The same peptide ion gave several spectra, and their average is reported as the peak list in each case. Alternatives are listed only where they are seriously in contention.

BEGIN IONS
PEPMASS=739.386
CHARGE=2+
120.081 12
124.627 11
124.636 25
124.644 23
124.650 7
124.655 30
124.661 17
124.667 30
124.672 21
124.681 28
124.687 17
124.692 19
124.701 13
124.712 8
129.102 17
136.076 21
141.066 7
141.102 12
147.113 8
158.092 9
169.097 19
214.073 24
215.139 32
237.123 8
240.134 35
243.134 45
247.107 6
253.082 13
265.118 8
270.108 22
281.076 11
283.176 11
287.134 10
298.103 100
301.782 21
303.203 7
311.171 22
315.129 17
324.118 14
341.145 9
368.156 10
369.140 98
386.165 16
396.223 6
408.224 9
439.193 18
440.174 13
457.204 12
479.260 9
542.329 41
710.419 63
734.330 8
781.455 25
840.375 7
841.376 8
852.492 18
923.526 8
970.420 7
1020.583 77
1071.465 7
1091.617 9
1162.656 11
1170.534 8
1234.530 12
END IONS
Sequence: [+58.0055]-QEAAPAAAPAPAAGVK (prob. 99%)
Modifications: carboxymethylation on the N-terminus; Formula: C64H104N18O22; Calculated monoisotopic mass: 1476.7573 Da; Intensity explained: 45%; Bonds covered: 10 of 15; Residues whose order the peaks leave open: Q1-E2, P9-A10, P11-A13, G14-V15
Ion assignments: 298.10: b2-H2O, 369.14: b3-H2O, 1020.58: y12, 710.42: y8, 542.33: y6, 240.13: internal-AAP, 781.46: y9, 311.17: internal-AAPA, 852.49: y10, 129.10: y1-H2O, 440.17: b4-H2O, 1162.66: y14, 1091.62: y13, 408.22: internal-PAAAP, 479.26: internal-PAAAPA, 923.53: y11, 147.11: y1, 303.20: y3, 396.22: internal-PAAGV

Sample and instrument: Source species: Escherichia coli. The data were collected using HCD fragmentation.